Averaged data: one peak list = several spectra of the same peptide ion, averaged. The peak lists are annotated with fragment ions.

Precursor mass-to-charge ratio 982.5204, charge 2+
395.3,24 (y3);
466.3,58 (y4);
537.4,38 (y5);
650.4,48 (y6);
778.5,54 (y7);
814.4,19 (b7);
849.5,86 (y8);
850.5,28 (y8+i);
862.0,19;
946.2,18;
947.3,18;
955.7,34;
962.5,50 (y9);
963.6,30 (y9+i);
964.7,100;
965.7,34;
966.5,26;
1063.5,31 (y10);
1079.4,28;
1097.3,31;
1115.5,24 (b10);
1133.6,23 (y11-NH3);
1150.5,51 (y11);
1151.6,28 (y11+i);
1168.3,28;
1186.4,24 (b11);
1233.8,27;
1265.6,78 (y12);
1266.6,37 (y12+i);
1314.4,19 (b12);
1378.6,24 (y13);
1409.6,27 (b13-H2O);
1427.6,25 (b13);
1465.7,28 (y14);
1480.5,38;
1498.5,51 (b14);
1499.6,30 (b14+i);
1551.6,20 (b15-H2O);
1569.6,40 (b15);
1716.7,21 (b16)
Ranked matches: {"ELQQSLDSTLAQLAAFTK": "99%"}
PTMs: none
Formula: C86H142N22O30
Calculated mass: 1963.0262 Da
Share of listed intensity explained: 72%
Cleavages seen: 13 of 17

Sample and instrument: Sample origin: Rattus norvegicus. For these spectra the fragmentation method was CID. Low-resolution MS/MS; allow 0.5 m/z on fragment masses.